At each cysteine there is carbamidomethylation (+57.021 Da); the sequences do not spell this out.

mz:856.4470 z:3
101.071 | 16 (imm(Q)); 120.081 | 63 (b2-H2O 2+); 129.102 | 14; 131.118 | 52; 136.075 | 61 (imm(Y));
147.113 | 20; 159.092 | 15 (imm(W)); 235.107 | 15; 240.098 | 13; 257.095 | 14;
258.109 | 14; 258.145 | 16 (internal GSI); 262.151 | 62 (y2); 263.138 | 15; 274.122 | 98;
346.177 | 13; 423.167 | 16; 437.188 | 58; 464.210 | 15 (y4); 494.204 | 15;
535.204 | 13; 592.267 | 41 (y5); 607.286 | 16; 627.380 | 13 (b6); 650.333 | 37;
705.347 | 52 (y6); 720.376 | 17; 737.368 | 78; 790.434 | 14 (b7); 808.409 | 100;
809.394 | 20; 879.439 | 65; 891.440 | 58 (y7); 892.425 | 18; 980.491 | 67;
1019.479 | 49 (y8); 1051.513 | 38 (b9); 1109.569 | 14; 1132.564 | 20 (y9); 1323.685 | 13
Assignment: KQGSILYCTTGIILQWLQSDSR
Probability correct: 90%
Molecular formula: C113H183N31O35S
Calculated monoisotopic mass: 2566.3214 Da
Intensity explained: 40%
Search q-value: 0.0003
Protein match: ATP-dependent DNA/RNA helicase DHX36 (Dhx36, Q8VHK9)
Taxon: Mus musculus
Likely also present: LCYVALDFEQEM(ox)ATAASSSSLEK (3+), giving 147.11 = y1 | 274.12 = b2 | 607.29 = b5 | 650.33 = y6 | 737.37 = y7 | 879.44 = y9

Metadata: Material from Mus musculus was analysed. Experimental condition: material: brain lysate; extract: RNA pulldown eluate (biotin elution). Protein cleavage by trypsin. The experiment used Q Exactive HF as its mass spectrometer.